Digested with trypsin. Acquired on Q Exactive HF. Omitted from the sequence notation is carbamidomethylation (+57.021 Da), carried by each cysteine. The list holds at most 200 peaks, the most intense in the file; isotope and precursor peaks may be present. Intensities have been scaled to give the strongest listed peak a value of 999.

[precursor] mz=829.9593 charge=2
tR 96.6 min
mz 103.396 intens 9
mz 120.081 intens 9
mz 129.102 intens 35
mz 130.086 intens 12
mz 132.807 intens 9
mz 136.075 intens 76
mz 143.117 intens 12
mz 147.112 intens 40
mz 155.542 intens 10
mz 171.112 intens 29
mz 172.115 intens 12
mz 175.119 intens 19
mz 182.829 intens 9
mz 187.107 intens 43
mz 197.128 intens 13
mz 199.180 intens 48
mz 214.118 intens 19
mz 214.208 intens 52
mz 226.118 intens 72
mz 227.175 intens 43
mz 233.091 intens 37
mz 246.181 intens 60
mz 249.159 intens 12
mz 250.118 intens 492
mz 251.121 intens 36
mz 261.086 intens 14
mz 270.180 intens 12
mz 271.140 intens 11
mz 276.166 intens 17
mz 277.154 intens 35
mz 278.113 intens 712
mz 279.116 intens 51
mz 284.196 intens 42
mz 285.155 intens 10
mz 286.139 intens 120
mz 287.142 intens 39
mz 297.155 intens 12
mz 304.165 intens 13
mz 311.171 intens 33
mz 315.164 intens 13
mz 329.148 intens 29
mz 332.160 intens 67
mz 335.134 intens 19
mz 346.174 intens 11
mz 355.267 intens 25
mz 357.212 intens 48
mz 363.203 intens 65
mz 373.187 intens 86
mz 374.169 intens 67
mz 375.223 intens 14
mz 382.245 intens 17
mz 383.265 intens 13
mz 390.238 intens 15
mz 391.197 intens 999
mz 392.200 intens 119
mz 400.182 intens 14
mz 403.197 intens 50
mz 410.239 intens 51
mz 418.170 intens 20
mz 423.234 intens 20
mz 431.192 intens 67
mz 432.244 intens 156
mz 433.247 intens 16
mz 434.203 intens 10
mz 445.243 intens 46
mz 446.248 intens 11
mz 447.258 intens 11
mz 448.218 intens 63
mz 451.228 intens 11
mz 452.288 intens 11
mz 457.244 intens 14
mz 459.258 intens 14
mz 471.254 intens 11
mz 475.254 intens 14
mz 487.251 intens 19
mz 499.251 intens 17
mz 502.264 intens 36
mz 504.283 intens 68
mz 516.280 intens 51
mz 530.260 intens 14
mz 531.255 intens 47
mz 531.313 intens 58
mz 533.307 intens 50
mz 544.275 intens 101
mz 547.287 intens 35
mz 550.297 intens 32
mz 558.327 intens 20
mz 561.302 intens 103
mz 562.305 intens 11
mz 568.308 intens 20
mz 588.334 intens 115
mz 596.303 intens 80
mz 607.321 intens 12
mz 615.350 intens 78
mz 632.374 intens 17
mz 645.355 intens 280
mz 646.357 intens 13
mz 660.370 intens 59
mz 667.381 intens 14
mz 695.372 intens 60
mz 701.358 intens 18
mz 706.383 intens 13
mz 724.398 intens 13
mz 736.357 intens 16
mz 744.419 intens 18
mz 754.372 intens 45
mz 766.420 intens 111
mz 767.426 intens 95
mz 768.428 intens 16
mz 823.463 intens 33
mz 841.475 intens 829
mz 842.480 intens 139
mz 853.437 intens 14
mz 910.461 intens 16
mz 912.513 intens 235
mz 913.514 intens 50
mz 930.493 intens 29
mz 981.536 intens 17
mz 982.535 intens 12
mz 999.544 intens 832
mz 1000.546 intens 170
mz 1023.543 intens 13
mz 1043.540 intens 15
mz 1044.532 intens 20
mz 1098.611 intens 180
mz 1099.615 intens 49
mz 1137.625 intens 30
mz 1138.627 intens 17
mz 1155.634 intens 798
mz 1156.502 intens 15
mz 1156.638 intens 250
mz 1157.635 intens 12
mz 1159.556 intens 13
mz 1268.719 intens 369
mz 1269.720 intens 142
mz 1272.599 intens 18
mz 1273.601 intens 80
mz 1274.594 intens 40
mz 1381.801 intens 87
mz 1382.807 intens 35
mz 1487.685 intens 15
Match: NYLLGVSAPVGGVGEVK - near certain, 99%
Modifications: none
Calculated mass: 1657.9039 Da
Precursor error: +0.1 ppm
Explained intensity: 82%
Backbone bonds with an ion: 15 of 16
Neutral mass: 1657.904 Da
Residues the ladder does not order: N1-Y2
Explained peaks: 129.102 [y1-H2O+] | 130.086 [y1-NH3+] | 136.075 [imm(Y)] | 143.117 [int LG-CO] | 147.112 [y1+] | 171.112 [int LG] | 187.107 [int VS] | 197.128 [int PV] | 199.180 [int LL-CO] | 214.118 [int VGG] | 227.175 [int LL] | 246.181 [y2+] | 249.159 [int YL-CO] | 250.118 [a2+] | 251.121 [a2+ iso1] | 261.086 [b2-NH3+] | 270.180 [int LGV] | 271.140 [int GGVG] | 277.154 [int YL] | 278.113 [b2+] | 279.116 [b2+ iso1] | 284.196 [int LLG] | 286.139 [int VGE] | 287.142 [int VGE iso1] | 311.171 [int PVGG] | 315.164 [int GVSA] | 357.212 [y3-H2O+] | 363.203 [a3+] | 373.187 [b3-H2O+] | 374.169 [b3-NH3+] | 375.223 [y3+] | 383.265 [int LLGV] | 390.238 [int YLL] | 391.197 [b3+] | 392.200 [b3+ iso1] | 410.239 [int PVGGV] | 432.244 [y4+] | 433.247 [y4+ iso1] | 447.258 [int YLLG] | 487.251 [b4-NH3+] | 504.283 [b4+] | 531.313 [y5+] | 533.307 [a5+] | 544.275 [b5-NH3+] | 561.302 [b5+] | 562.305 [b5+ iso1] | 588.334 [y6+] | 632.374 [a6+] | 645.355 [y7+] | 646.357 [y7+ iso1] | 660.370 [b6+] | 744.419 [y8+] | 823.463 [y9-H2O+] | 841.475 [y9+] | 842.480 [y9+ iso1] | 912.513 [y10+] | 913.514 [y10+ iso1] | 981.536 [y11-H2O+] | 982.535 [y11-H2O+ iso1] | 999.544 [y11+] | 1000.546 [y11+ iso1] | 1098.611 [y12+] | 1099.615 [y12+ iso1] | 1137.625 [y13-H2O+] | 1138.627 [y13-H2O+ iso1] | 1155.634 [y13+] | 1156.638 [y13+ iso1] | 1157.635 [y13+ iso2] | 1268.719 [y14+] | 1269.720 [y14+ iso1] | 1381.801 [y15+] | 1382.807 [y15+ iso1]